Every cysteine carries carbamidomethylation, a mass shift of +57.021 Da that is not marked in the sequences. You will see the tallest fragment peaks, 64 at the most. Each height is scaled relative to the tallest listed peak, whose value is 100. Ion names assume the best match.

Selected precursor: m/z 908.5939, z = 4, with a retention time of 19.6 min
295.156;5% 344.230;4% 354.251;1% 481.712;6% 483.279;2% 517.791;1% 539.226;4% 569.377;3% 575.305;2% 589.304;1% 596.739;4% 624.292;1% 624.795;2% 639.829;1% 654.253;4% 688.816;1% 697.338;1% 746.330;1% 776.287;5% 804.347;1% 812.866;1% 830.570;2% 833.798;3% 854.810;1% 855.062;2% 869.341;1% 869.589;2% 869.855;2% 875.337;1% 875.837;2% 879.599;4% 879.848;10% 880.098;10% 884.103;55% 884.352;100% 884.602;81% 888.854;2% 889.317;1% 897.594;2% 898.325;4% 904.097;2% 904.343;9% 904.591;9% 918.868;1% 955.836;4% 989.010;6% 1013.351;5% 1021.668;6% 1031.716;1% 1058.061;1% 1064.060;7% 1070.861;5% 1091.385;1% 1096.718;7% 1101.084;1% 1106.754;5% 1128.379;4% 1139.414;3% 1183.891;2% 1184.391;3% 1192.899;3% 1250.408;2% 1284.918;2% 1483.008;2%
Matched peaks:
295.156: y4 2+
344.230: b3
354.251: int(KKP)
481.712: y7 2+
483.279: b9 2+
517.791: b10-H3PO4 2+
539.226: y8 2+
569.377: b5
575.305: b11-H3PO4 2+
589.304: y4
596.739: y9 2+
624.292: b11 2+
624.795: b11 2+ M+1
639.829: b12-H3PO4 2+
654.253: y10 2+
688.816: b12 2+
697.338: b13-H3PO4 2+
746.330: b13 2+
776.287: y12 2+
833.798: y13 2+
854.810: y28 4+
855.062: y28 4+ M+1
884.103: precursor-H3PO4 4+
884.352: precursor-H3PO4 4+ M+1
884.602: precursor-H3PO4 4+ M+2
889.317: y14-H2O 2+
898.325: y14 2+
904.097: precursor-H2O 4+
904.343: precursor-NH3 4+
904.591: precursor-NH3 4+ M+1
918.868: b16 2+
955.836: y15 2+
1013.351: y16 2+
1021.668: y25 3+
1070.861: y17 2+
1096.718: y27 3+
1128.379: y18 2+
1139.414: y28 3+
1183.891: y19-H2O 2+
1184.391: y19-NH3 2+
1192.899: y19 2+
1250.408: y20 2+
1284.918: y21-H3PO4 2+
1483.008: y25-H3PO4 2+
Proposed peptides:
* SKKPKPGNQS(+79.97)DEDDDDEDEDDDDEEDERER [99%]
Intensity explained: 86%
Bonds covered: 18 of 29
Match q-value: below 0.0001
Observed mass: 3630.346 Da

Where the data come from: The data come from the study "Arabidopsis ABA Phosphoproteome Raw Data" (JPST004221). The sample comes from Arabidopsis thaliana. Phosphopeptides enriched by HAMMOC (hydroxy acid-modified metal oxide chromatography); label-free quantification by data-dependent acquisition on a Q Exactive. Protease: trypsin. Which instrument and fragmentation? Q Exactive and HCD.